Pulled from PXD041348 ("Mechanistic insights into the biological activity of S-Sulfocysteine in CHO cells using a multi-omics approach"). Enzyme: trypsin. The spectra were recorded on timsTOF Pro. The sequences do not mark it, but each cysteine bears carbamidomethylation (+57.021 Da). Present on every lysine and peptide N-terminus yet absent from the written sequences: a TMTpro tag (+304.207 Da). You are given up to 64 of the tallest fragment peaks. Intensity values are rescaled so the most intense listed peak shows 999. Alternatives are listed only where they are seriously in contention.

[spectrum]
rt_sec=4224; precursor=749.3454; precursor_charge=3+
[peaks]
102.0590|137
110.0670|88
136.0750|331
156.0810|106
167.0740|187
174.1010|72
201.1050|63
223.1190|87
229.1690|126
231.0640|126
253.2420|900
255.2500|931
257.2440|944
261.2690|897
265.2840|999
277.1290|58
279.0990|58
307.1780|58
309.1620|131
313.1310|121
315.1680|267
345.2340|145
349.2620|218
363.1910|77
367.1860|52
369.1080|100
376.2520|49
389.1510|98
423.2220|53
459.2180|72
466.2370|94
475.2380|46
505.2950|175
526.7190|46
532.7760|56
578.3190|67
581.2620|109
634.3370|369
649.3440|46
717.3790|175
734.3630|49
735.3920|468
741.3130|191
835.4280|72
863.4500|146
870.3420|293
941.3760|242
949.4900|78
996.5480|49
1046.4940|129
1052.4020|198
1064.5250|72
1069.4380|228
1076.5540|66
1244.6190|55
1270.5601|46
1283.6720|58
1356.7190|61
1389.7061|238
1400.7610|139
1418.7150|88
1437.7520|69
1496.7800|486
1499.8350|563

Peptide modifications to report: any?
No reportable modification.

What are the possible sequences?
AEETQNSLQAECDQYR (confidence 0.99)

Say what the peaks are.
735.3920 = b4 | 634.3370 = b3 | 136.0750 = imm. Y | 870.3420 = y6 | 315.1680 = internal NSL | 941.3760 = y7 | 1069.4380 = y8 | 1052.4020 = y8-NH3 | 741.3130 = y5 | 505.2950 = b2 | 717.3790 = b4-H2O | 863.4500 = b5 | 1046.4940 = b7-H2O | 581.2620 = y4 | 466.2370 = y3 | 1064.5250 = b7 | 376.2520 = b1 | 526.7190 = y8-NH3 2+

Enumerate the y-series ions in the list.
y3, y4, y5, y6, y7 and y8.

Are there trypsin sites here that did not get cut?
Missed sites: 0.